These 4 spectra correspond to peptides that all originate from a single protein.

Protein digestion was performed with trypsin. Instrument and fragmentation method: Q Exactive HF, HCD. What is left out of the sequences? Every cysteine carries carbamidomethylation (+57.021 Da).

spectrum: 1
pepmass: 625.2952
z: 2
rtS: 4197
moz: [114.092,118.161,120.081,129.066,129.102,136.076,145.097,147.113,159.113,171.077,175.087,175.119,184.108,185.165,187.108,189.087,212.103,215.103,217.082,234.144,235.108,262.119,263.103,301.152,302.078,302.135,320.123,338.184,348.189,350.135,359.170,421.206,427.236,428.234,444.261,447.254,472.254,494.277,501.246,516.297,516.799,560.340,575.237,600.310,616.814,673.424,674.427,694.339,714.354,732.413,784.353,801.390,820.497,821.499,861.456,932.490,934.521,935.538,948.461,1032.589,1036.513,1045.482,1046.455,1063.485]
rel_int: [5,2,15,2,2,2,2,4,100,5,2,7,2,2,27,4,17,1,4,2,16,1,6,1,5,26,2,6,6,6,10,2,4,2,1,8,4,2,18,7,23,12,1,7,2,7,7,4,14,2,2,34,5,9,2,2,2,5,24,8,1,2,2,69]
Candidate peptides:
#1 SVDFSNVYYR	99%
Labelled peaks:
Imm-F	120.081
Imm-Y	136.076
a2	159.113
y1	175.119
b2	187.108
VD internal	215.103
FS internal	235.108
DF internal	263.103
SNV internal	301.152
b3	302.135
y2	338.184
DFS internal	350.135
y3	501.246
y4	600.310
y5	714.354
y6	801.390
y7	948.461
y8-H2O	1045.482
y8-NH3	1046.455
y8	1063.485
Probably mixed in: TDPNFIIVNSK/2 at m/z 624.33, with y1 147.113, b2 217.082, y2 234.144, y3 348.189, y4 447.254, y5 560.340, y6 673.424, y7 820.497

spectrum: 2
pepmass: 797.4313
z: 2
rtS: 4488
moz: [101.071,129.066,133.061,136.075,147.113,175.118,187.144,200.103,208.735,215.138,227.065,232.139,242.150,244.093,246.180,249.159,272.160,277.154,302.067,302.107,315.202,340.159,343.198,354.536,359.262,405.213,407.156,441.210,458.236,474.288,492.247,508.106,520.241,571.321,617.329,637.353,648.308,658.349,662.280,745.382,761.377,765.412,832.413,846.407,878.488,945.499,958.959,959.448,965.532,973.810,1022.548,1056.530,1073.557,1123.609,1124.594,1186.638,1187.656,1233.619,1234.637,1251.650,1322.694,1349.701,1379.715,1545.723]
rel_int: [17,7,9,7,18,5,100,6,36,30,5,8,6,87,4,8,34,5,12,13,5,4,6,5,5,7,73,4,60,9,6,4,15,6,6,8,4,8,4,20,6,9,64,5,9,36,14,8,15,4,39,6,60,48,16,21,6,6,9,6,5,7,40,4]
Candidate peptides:
#1 TIGAQTGSLQYDLVK	90%
Labelled peaks:
Imm-Q	101.071
Imm-Y	136.075
y1	147.113
a2	187.144
b2	215.138
IGA internal	242.150
y2	246.180
b3	272.160
a4	315.202
b4	343.198
y3	359.262
LQY internal	405.213
QYD internal	407.156
y4	474.288
SLQY internal	492.247
LQYD internal	520.241
y11-H2O 2+	617.329
y5	637.353
y6	765.412
y7	878.488
y8	965.532
y9	1022.548
y10	1123.609
y11-NH3	1234.637
y11	1251.650
y12	1322.694
y13	1379.715

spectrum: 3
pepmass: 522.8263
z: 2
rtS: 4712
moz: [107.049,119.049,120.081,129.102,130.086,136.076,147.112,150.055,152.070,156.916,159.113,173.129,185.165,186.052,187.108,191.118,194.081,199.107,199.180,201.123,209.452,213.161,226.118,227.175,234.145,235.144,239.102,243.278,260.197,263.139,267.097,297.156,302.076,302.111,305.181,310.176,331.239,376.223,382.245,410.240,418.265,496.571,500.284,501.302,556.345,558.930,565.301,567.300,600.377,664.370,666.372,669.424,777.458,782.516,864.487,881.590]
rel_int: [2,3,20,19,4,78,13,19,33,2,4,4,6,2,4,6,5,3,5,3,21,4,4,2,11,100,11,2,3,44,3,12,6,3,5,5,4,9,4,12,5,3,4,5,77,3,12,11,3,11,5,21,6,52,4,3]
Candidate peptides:
#1 YVIIPQALK	99%
Labelled peaks:
y1-H2O	129.102
y1-NH3	130.086
Imm-Y	136.076
y1	147.112
VI-CO internal	185.165
II-CO internal	199.180
VI internal	213.161
PQ internal	226.118
II internal	227.175
a2	235.144
y2	260.197
b2	263.139
PQA internal	297.156
b3	376.223
IPQA internal	410.240
y5	556.345
y6	669.424
y7	782.516

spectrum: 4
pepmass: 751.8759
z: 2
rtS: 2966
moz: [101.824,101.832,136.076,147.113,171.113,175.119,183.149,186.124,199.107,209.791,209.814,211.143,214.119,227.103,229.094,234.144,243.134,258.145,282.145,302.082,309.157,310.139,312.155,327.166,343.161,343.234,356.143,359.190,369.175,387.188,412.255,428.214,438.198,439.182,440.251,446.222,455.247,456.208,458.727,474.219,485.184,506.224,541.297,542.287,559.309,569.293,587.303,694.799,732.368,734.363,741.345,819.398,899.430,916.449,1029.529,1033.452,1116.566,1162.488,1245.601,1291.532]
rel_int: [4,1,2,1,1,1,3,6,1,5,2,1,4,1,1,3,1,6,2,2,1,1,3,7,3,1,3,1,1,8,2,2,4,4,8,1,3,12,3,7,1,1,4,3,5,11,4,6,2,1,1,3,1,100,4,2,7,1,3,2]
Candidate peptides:
#1 SGIESIPSGQTEAAR	99%
Labelled peaks:
GI internal	171.113
y1	175.119
IP-CO internal	183.149
IP internal	211.143
IE internal	243.134
b3	258.145
a4	359.190
b4-H2O	369.175
b4	387.188
a5	446.222
b5-H2O	456.208
y9 2+	458.727
b5	474.219
a6	559.309
b6-H2O	569.293
b6	587.303
y7	732.368
y8	819.398
y9-NH3	899.430
y9	916.449
y10	1029.529
y11	1116.566
y12	1245.601

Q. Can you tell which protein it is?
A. ABC transporter permease (BSQ49_07810, A0A3S6QV14, Liquorilactobacillus hordei).

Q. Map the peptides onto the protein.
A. SVDFSNVYYR (118-127), TIGAQTGSLQYDLVK (152-166), SGIESIPSGQTEAAR (378-392), YVIIPQALK (404-412).

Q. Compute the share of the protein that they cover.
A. 10% of the protein: 49 of 486 residues.